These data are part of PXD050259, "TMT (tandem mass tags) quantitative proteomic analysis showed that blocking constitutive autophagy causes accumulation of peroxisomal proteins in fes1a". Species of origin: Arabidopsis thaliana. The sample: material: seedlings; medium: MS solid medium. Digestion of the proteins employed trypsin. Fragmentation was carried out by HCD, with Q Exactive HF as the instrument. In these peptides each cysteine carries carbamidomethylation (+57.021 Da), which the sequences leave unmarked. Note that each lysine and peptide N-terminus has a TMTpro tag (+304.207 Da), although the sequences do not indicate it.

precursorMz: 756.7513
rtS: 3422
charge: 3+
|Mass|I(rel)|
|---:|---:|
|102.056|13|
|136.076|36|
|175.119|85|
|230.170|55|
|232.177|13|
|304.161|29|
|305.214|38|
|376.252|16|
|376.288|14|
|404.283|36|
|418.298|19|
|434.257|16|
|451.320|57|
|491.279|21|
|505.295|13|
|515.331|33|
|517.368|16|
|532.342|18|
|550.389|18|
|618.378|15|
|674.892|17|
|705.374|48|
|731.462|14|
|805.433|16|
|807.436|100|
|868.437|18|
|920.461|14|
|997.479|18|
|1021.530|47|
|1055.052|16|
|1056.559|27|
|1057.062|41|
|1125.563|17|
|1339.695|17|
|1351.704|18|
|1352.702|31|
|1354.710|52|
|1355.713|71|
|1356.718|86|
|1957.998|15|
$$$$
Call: VQASDDEAGKLLEER, probability 90%
Chemical formula: C84[13C]14H164N22[15N]4O34 | Mass error: +2.9 ppm | Bond coverage: 6 of 14 | Order not fixed by the main ion series: A3-D5, E7-E13
Ions assigned: 102.056 = imm(E), 175.119 = y1, 304.161 = y2, 305.214 = tag ion, 376.288 = a1, 404.283 = b1, 532.342 = b2, 674.892 = y9^2, 805.433 = b5, 920.461 = b6